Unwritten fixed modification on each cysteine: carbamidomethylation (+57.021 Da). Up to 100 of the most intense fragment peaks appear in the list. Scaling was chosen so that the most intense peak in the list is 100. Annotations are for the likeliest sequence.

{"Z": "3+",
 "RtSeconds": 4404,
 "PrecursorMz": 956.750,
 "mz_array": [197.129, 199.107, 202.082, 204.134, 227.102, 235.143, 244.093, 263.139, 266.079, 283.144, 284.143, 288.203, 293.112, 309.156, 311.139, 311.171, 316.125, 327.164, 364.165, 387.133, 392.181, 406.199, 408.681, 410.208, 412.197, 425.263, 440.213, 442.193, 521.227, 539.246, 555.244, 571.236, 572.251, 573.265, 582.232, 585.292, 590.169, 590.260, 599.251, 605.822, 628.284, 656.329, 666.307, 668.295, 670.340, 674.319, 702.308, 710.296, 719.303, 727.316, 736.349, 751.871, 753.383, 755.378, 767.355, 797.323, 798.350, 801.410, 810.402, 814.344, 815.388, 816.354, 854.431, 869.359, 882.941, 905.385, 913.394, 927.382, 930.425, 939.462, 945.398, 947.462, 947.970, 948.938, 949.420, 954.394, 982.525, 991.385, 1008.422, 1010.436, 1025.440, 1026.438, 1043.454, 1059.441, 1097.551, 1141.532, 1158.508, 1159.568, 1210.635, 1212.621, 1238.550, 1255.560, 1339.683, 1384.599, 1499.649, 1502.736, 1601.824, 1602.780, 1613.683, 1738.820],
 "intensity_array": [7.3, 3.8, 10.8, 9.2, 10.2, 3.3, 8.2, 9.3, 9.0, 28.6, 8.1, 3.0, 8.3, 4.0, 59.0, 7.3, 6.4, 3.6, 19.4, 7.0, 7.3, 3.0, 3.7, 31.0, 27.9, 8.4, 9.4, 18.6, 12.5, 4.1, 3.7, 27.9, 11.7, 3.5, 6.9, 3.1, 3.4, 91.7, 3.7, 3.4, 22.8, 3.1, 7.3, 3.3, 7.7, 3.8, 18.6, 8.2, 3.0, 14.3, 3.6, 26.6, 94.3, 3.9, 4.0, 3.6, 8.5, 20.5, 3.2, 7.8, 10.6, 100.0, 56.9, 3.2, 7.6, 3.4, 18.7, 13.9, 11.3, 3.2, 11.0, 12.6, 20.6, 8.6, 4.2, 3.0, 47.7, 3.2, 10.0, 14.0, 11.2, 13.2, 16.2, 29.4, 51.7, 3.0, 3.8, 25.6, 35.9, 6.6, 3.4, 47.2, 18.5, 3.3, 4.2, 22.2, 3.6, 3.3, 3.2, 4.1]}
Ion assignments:
y7: 816.35
y5: 590.26
y11: 1255.56
y9: 1059.44
int PWQ: 412.20
int PTQDE: 571.24
y11^2: 628.28
y3: 364.17
y16^2: 913.39
int PTQD: 442.19
b10: 1043.45
b6: 727.32
y8-18: 927.38
b10-18 iso1: 1026.44
y5-18: 572.25
b10-18: 1025.44
y8: 945.40
b2: 202.08
int EPVN: 440.21
y2: 204.13
y7-18: 798.35
b7: 814.34
int PVNEPE: 666.31
int PVN: 311.17
int PEC: 387.13
b5-17: 582.23
b3: 316.13
int PTQ-18: 309.16
y10: 1158.51
y7^2: 408.68
b5: 599.25
b7-17: 797.32
int PTQ: 327.16
y12: 1384.60
b15: 1613.68
y6: 719.30
Proposed sequence: SNNPWQSGTAPTQDEPVNEPEPECGK (confident, 99%)
Monoisotopic mass: 2867.2304 Da
Bond coverage: 16 of 25
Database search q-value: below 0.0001
Protein: Protein CDV3 homolog (NEMVEDRAFT_v1g244991, A7SFV4)
Residues: 117-142
Taxon: Nematostella vectensis

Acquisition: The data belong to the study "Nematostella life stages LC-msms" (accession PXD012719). Derived from Nematostella vectensis. Proteins were digested with trypsin. Instrument: Q Exactive, HCD.